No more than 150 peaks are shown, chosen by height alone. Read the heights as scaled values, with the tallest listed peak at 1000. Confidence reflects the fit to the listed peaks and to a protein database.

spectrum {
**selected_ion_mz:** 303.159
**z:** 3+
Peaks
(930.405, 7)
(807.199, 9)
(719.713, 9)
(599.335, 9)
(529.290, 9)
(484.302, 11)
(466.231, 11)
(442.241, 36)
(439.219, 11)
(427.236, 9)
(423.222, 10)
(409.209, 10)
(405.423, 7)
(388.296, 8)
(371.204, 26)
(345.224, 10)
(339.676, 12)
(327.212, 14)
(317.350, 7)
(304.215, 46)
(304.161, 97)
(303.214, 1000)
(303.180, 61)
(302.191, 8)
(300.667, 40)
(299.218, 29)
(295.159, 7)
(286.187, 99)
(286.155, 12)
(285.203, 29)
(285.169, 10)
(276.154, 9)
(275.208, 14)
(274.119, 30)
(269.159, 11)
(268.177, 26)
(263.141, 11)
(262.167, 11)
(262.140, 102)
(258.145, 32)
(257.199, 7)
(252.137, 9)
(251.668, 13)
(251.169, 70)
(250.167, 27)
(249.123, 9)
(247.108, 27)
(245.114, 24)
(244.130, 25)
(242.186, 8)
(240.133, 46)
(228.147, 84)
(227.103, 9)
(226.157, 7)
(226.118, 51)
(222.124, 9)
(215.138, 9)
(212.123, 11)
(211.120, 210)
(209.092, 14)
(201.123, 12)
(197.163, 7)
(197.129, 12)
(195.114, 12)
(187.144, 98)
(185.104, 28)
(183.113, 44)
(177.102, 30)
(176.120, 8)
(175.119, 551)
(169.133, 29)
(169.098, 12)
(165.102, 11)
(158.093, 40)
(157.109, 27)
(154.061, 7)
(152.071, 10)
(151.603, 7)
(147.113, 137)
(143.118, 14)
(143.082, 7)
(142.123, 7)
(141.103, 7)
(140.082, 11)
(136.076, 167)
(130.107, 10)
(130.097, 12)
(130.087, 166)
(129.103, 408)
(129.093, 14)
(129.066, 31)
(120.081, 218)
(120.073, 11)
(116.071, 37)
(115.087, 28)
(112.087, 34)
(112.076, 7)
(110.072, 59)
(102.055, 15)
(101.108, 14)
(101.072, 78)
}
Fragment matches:
101.11: immonium K
112.09: immonium R-NH3
120.08: immonium F
129.10: y1-H2O
130.09: y1-NH3
130.11: y1-H2O isotope
147.11: y1
211.12: b2-NH3
212.12: b2-NH3 isotope
228.15: b2
244.13: y2-H2O
245.11: y2-NH3
262.14: y2
263.14: y2 isotope
299.22: a3
327.21: b3
371.20: RVD internal
409.21: y3
442.24: b4
466.23: y4
Leading candidate: ARVDGFDK - firm, 99%
Elemental formula: C39H62N12O13
Calculated mass: 906.4559 Da
Matched intensity: 31%
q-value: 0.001
Protein match: MICOS complex subunit mic60 (mic60, Q7SFD8)
Position in protein: 374-381
Protein's organism: Neurospora crassa
Precursor neutral mass: 906.455 Da

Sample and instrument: Sample from Neurospora crassa. Sample details: strain: FGSC 2489; genotype: wild type; medium: Vogel's salts, pre-grown on 2% sucrose; treatment: D-galacturonic acid + L-rhamnose; dose: 1 mM each; time: 2 minute. Enzymatic digestion was performed using trypsin. The spectra were recorded on Q Exactive.